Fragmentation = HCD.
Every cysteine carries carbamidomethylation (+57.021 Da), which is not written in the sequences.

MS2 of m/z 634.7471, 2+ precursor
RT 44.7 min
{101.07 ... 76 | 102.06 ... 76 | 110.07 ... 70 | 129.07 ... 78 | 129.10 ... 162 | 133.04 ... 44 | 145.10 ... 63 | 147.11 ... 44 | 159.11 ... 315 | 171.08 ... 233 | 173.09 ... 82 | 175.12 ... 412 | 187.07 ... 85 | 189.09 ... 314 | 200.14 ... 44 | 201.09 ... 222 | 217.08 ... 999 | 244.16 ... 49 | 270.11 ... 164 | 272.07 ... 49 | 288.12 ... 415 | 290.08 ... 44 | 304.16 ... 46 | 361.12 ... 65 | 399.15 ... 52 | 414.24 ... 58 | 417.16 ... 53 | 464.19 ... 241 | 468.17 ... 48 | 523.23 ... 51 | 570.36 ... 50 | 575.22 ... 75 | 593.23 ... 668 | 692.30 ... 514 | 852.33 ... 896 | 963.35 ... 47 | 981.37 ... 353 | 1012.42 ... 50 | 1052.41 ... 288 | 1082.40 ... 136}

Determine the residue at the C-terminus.
Arginine (R)

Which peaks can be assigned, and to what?
102.06 E immonium, 133.04 C(cam) immonium, 173.09 int(AE-CO), 175.12 y1, 187.07 int(DA), 189.09 a2, 201.09 int(AE), 217.08 b2, 270.11 b3-H2O, 272.07 int(EC-H2O), 288.12 b3, 290.08 int(EC), 304.16 y2, 361.12 int(AEC), 399.15 b4-H2O, 417.16 b4, 464.19 y3, 575.22 y4-H2O, 593.23 y4, 692.30 y5, 852.33 y6, 981.37 y7, 1052.41 y8

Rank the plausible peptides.
TDAECVECER
Confidence: 0.99
Other possibilities: none found

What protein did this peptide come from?
Zinc finger protein 330 (ZNF330, Q9Y3S2), residues 125 to 134.